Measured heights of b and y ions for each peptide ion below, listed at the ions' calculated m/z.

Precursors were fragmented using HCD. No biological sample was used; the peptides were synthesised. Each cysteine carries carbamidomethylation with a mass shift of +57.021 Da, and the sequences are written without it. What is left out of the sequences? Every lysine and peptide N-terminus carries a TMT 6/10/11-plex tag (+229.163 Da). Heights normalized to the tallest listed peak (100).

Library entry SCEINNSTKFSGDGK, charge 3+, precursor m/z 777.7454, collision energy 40
317.202 20 b1
376.276 27 y1
433.297 100 y2
477.233 12 b2
548.324 8 y3
598.856 5 y7^2
605.346 20 y4
606.275 52 b3
649.379 5 y8^2
692.378 31 y5
692.895 7 y9^2
719.360 20 b4
746.895 11 b9^2
749.917 5 y10^2
806.938 11 y11^2
833.402 23 b5
839.446 30 y6
863.480 6 y12^2
892.456 4 b12^2
947.445 16 b6
949.970 14 b13^2
1034.477 9 b7
1135.525 8 b8

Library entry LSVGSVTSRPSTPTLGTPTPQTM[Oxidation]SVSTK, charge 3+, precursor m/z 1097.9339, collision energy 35
343.254 59 b1
376.276 64 y1
430.286 58 b2
477.323 42 y2
529.355 28 b3
558.832 16 b9^2
564.355 100 y3
586.376 12 b4
612.329 19 y9^2
663.424 30 y4
673.408 20 b5
701.399 5 b12^2
711.379 3 y11^2
750.456 47 y5
772.477 22 b6
800.449 14 b14^2
856.991 12 b15^2
873.524 16 b7
885.502 22 b16^2
897.491 6 y6
936.025 48 b17^2
960.556 11 b8
984.552 5 b18^2
998.539 14 y7
1035.076 41 b19^2
1083.602 11 b20^2
1116.657 14 b9
1147.631 16 b21^2
1198.155 6 b22^2
1223.650 14 y9
1401.790 9 b12
1421.751 12 y11
1599.890 5 b14
1712.974 6 b15
1769.996 6 b16
1871.044 16 b17

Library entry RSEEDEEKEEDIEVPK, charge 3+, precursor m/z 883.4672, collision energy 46
376.276 45 y1
386.271 18 b1
423.711 6 b5^2
473.328 100 y2
488.233 3 b6^2
572.397 6 y3
602.346 10 b3
731.389 22 b4
795.904 2 b9^2
814.524 3 y5
846.415 52 b5
860.426 9 b10^2
917.939 21 b11^2
974.481 3 b12^2
975.458 9 b6
1104.501 17 b7

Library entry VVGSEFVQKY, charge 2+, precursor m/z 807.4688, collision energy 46
329.239 100 b1
428.307 34 b2
485.328 27 b3
539.339 23 y2
572.361 35 b4
667.398 15 y3
701.403 70 b5
766.466 8 y4
848.472 36 b6
913.534 3 y5
947.540 10 b7
1075.599 3 b8
1186.631 2 y8

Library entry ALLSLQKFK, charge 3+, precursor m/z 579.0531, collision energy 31
301.207 46 b1
376.276 35 y1
414.291 49 b2
440.805 29 y3^2
504.834 33 y4^2
523.344 44 y2
527.375 39 b3
561.376 29 y5^2
604.892 71 y6^2
606.908 57 b7^2
614.407 27 b4
661.434 81 y7^2
680.442 42 b8^2
717.976 100 y8^2
727.492 15 b5
855.550 14 b6
880.602 17 y3
1008.661 6 y4
1121.745 4 y5
1208.777 10 y6